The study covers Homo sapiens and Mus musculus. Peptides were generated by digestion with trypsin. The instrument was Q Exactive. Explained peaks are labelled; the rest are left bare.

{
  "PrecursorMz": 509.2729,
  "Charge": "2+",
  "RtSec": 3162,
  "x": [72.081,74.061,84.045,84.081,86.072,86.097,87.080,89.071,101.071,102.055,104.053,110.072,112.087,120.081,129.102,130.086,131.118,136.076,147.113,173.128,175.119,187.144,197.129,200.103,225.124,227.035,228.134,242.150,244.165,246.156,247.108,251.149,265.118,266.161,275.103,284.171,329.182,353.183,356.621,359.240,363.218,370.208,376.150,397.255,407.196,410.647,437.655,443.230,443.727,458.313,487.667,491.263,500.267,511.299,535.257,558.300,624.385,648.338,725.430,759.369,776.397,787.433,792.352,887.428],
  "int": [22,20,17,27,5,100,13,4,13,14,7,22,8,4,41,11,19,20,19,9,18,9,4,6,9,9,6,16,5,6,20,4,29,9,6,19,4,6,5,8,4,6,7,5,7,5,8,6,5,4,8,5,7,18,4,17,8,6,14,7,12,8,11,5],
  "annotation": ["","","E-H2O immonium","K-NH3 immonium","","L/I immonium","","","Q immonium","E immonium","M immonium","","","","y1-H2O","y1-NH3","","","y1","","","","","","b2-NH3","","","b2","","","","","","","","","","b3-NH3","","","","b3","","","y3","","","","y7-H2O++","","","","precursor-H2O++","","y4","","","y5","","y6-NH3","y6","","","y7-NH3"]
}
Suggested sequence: LQQLQMEK [95%]
PTMs: none
Monoisotopic mass: 1016.5325 Da
Explained intensity: 43%
Bonds covered: 5 of 7
Measured neutral mass: 1016.531 Da